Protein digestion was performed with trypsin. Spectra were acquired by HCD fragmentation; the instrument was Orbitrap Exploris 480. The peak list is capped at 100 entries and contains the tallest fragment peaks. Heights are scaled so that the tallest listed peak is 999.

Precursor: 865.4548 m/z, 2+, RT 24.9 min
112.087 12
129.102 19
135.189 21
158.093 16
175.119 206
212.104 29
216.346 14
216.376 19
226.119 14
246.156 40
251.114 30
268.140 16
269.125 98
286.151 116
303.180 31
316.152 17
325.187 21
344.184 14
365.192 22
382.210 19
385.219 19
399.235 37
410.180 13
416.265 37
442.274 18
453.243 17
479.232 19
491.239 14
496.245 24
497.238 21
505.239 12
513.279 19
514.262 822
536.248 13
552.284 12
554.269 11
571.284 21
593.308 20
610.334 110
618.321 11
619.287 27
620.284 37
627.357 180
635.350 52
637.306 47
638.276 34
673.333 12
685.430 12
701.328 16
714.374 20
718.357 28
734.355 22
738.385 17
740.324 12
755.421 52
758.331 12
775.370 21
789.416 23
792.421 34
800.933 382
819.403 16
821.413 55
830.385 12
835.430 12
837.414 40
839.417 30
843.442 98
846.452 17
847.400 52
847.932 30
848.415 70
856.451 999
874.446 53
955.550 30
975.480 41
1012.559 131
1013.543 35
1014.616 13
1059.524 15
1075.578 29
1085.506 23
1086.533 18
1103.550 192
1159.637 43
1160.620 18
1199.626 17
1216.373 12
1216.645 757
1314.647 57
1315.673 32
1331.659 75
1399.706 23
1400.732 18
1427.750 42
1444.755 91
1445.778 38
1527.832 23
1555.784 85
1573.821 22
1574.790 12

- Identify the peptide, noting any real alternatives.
  ERIDGFGVTQPNIQR [0.99]

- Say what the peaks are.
  175.119 (y1), 303.180 (y2), 416.265 (y3), 627.357 (y5), 755.421 (y6), 856.451 (y7), 955.550 (y8), 1012.559 (y9), 1159.637 (y10), 1216.645 (y11), 1331.659 (y12), 1444.755 (y13), 800.933 (y14^2+), 286.151 (b2), 399.235 (b3), 514.262 (b4), 571.284 (b5), 718.357 (b6), 775.370 (b7), 874.446 (b8), 975.480 (b9), 1103.550 (b10), 552.284 (b10^2+), 1314.647 (b12), 1427.750 (b13), 714.374 (b13^2+), 1555.784 (b14), 158.093 (y1-NH3), 513.279 (y4-NH3), 610.334 (y5-NH3), 738.385 (y6-NH3), 1199.626 (y11-NH3), 792.421 (y14-NH3^2+), 268.140 (b2-H2O), 269.125 (b2-NH3), 382.210 (b3-NH3), 496.245 (b4-H2O), 497.238 (b4-NH3), 701.328 (b6-NH3), 1086.533 (b10-NH3), 846.452 (a8), 212.104 (internal PN), 226.119 (internal QP), 325.187 (internal PNI), 385.219 (internal RID), 453.243 (internal QPNI), 112.087 (imm. R-NH3)